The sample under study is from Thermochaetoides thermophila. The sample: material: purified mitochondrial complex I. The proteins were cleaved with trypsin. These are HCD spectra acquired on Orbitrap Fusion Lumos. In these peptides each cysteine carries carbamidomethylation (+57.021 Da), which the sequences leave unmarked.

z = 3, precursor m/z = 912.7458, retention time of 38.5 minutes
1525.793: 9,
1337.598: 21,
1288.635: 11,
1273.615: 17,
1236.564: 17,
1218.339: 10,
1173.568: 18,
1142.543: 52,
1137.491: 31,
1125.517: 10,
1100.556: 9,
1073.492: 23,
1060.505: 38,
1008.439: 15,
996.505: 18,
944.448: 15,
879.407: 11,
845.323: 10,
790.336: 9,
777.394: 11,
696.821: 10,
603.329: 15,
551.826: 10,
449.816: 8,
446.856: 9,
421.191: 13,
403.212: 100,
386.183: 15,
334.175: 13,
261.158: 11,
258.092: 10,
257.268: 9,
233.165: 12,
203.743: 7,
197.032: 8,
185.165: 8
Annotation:
mz,ion
403.212,y3 +PMR
603.329,y5 +SI
879.407,y7 +EM[Oxidation]
1008.439,y8 +E
1137.491,y9 +E
1236.564,y10 +V
1337.598,y11 +T
261.158,b2 +LF
421.191,b3 +C
1142.543,b10
386.183,y3-NH3
944.448,y8-CH4SO
1073.492,y9-CH4SO
1273.615,y11-CH4SO
1125.517,b10-NH3
233.165,a2
258.092,int(PC)
Plausible peptides:
#1 LFCISGHVNNPCTVEEEM[Oxidation]SIPMR (90%)
Modified residues: oxidation on M18 | Molecular formula: C114H182N32O38S4 | Calculated mass: 2735.2176 Da | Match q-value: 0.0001 | Organism: Chaetomium thermophilum